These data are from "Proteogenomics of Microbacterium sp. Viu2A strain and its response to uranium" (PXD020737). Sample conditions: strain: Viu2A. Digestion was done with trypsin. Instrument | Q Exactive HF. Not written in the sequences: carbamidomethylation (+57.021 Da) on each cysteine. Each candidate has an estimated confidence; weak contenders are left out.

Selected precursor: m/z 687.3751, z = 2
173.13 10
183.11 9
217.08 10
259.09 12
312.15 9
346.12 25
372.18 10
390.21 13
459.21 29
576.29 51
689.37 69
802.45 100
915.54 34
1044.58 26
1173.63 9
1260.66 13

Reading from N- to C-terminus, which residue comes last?
R, that is, arginine.

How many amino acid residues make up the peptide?
Residues: 11.

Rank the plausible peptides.
LSEEIILWNTR, 99%

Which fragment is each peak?
390.21	y3 +NTR
576.29	y4 +W
689.37	y5 +L
802.45	y6 +I
915.54	y7 +I
1044.58	y8 +E
1173.63	y9 +E
1260.66	y10 +S
459.21	b4
183.11	b2-H2O
312.15	b3-H2O
173.13	a2
217.08	int. SE
259.09	int. EE
346.12	int. SEE
372.18	int. EEI

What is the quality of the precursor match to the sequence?
The m/z calculates to 687.3748, so the error is +0.4 ppm.